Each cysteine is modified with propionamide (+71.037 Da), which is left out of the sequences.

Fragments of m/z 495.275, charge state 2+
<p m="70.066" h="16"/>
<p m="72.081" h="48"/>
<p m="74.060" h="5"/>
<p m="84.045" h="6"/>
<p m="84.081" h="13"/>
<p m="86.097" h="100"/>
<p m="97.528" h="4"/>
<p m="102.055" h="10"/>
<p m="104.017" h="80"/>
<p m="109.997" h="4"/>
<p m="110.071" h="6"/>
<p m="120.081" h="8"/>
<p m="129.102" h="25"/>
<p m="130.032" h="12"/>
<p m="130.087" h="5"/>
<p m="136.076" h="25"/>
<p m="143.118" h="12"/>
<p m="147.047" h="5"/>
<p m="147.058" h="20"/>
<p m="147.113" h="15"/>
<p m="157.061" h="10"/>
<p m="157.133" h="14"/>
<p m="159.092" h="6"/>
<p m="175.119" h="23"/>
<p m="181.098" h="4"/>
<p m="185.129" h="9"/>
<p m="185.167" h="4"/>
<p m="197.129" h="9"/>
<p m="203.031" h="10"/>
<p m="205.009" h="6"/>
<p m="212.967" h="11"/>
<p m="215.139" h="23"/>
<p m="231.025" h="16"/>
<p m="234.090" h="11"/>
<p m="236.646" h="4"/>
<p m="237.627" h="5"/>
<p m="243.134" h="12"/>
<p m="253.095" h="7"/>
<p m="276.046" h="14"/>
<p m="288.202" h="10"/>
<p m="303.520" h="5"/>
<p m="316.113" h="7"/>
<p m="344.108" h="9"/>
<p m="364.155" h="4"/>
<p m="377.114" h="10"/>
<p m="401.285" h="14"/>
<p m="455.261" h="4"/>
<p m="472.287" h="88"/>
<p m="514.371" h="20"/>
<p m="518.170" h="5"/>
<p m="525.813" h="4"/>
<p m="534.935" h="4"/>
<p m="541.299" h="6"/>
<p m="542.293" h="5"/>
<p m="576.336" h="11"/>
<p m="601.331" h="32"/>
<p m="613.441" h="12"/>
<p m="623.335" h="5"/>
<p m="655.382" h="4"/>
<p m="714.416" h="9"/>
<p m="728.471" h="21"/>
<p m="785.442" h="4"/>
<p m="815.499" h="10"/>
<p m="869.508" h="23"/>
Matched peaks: 175.119 = y1; 288.202 = y2; 401.285 = y3; 514.371 = y4; 613.441 = y5; 728.471 = y6; 815.499 = y7; 377.114 = b3; 147.058 = a1; 234.090 = a2; 72.081 = V immonium; 86.097 = L/I immonium
Candidates, best first:
1. CSDVIIIR	99%
Molecular formula: C42H76N12O13S | Share of listed intensity explained: 32% | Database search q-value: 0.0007 | Protein: Uridine phosphorylase (UPP2, A0AAF6DLQ4) | Precursor neutral mass: 988.535 Da

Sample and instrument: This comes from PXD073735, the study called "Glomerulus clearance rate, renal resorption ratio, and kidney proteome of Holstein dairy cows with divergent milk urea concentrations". Sample origin: Bos taurus. Conditions of this sample: strain: German Holstein; material: kidney cortex and medulla; medium: total mixed ration, 15% crude protein. The peptides come from proteins digested with trypsin. Acquired on Q Exactive HF.